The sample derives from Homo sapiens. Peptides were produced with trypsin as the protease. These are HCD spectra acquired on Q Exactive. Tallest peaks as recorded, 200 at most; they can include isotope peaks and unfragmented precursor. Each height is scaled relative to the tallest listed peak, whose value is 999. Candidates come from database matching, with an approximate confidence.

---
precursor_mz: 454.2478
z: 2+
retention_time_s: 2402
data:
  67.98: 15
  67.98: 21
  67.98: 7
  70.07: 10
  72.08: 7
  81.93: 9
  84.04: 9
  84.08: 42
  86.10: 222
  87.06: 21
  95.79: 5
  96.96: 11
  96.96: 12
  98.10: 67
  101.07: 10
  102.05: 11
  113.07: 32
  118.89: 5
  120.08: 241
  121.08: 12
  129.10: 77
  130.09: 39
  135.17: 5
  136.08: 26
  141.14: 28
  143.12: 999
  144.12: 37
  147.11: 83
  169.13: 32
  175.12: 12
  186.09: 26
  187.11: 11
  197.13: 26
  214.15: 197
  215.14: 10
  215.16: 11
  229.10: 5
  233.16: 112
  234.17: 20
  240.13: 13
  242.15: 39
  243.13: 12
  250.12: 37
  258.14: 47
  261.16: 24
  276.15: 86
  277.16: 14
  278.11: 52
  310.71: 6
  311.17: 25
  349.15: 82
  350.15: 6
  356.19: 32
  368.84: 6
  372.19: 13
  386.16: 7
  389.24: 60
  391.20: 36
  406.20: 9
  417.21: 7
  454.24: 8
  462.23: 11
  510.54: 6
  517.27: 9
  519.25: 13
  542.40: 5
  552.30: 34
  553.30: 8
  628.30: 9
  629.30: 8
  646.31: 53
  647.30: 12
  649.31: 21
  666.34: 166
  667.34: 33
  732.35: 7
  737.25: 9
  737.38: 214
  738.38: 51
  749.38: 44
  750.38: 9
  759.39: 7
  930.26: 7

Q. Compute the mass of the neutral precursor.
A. Applying (m/z − 1.00728) × 2 yields 906.481 Da.

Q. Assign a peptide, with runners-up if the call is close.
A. {"[Carbamidomethyl]-LANYLEK": "highly likely"}

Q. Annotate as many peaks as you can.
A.
84.04  imm. E-H2O
84.08  imm. K-NH3
86.10  imm. L/I
87.06  imm. N
102.05  imm. E
129.10  y1-H2O+
130.09  y1-NH3+
136.08  imm. Y
143.12  a1+
144.12  a1+ 13C
147.11  y1+
186.09  int AN
214.15  a2+
215.14  int LE-CO
215.16  a2+ 13C
242.15  b2+
243.13  int LE
250.12  int NY-CO
258.14  y2-H2O+
276.15  y2+
277.16  int YL
278.11  int NY
349.15  int ANY
350.15  int ANY 13C
356.19  b3+
389.24  y3+
391.20  int NYL
406.20  int YLE
454.24  precursor++
462.23  int ANYL
519.25  b4+
552.30  y4+
553.30  y4+ 13C
649.31  y5-NH3+
666.34  y5+
667.34  y5+ 13C
737.38  y6+
738.38  y6+ 13C

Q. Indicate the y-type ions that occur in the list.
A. y1, y2, y3, y4, y5 and y6.